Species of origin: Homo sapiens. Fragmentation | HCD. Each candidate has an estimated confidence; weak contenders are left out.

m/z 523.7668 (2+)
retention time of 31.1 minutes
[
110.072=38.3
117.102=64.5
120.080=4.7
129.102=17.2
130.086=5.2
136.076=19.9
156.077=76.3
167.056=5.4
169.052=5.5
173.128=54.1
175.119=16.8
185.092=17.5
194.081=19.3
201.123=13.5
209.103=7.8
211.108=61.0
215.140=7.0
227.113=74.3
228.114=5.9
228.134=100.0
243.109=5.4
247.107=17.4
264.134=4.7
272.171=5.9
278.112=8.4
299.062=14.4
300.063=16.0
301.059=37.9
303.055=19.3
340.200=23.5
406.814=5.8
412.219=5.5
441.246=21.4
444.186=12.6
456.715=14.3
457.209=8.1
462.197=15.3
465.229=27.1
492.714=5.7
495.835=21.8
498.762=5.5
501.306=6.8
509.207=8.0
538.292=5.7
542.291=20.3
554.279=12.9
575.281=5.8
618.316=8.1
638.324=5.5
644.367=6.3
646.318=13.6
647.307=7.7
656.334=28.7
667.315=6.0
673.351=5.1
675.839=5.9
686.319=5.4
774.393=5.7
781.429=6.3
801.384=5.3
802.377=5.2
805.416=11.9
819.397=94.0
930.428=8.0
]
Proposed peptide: VQYNTTIAH
P(correct): 99%
PTMs: none
Elemental formula: C46H71N13O15
Error: -0.2 ppm
Intensity explained: 53%
Backbone bonds with an ion: 7 of 8
Protein match: FAD-dependent oxidoreductase domain-containing protein 2 (FOXRED2, Q8IWF2)
Position in protein: 140-148
Organism: Homo sapiens
Order not fixed by the main ion series: V1-Q2
Peaks accounted for:
ion	m/z
immonium H	110.07
immonium Y	136.08
y1	156.08
y2-H2O	209.10
b2-NH3	211.11
internal-TI	215.14
y2	227.11
b2	228.13
internal-YN	278.11
y3	340.20
y4	441.25
y8-H2O 2+	465.23
y5	542.29
y6-H2O	638.32
y6	656.33
y7-H2O	801.38
y7-NH3	802.38
y7	819.40
y8-NH3	930.43